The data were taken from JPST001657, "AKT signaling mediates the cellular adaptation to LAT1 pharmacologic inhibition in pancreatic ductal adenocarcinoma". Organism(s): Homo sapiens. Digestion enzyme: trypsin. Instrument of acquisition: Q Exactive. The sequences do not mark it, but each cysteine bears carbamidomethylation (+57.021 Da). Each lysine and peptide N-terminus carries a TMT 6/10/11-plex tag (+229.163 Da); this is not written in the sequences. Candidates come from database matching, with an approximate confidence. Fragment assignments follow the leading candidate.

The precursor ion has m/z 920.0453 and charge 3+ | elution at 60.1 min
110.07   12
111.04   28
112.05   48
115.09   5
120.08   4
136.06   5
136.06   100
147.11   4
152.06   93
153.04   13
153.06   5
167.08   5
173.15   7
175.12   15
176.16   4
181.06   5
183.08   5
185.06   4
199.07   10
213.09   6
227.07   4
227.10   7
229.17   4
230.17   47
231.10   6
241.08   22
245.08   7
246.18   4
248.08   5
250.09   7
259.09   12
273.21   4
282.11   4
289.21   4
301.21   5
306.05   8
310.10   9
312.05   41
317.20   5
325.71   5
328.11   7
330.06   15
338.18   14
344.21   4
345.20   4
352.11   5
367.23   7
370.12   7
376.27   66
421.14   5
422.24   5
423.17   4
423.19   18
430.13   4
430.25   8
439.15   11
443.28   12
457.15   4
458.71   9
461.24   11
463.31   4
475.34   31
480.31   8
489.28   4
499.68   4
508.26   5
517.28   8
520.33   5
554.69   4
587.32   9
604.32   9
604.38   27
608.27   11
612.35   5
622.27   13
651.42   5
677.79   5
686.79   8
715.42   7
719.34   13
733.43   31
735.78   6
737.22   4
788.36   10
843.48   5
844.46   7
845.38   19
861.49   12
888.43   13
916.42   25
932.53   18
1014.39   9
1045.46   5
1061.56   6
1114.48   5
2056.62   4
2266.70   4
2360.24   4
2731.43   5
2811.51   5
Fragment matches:
ion	m/z
y1	376.27
y2	475.34
y3	604.38
y4	733.43
y5	861.49
y6	932.53
y7	1061.56
b1	301.21
b2	430.25
b3	517.28
b4	604.32
b5	719.34
b8	1014.39
y4-H2O	715.42
y5-H2O	843.48
y5-NH3	844.46
y5-H2O^2	422.24
b6-H3PO4	788.36
b7-H3PO4	845.38
b8-H3PO4	916.42
b9-H3PO4	1045.46
a1	273.21
whole tag	230.17
Leading candidate: AESSDS[Phospho]GAES[Phospho]EEEEAQEEVK
Match confidence: 99%
Alternative assignments: none in contention
Modifications: phosphorylation on S6 and phosphorylation on S10; Molecular formula: C99[13C]8H172N24[15N]2O54P2; Theoretical neutral mass: 2757.1197 Da; Precursor mass error: -2.0 ppm; Matched intensity: 32%; Bond coverage: 13 of 19; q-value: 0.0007; Protein: Acyl-CoA-binding domain-containing protein 5 (ACBD5, Q5T8D3); Residues: 191-210; Organism: Homo sapiens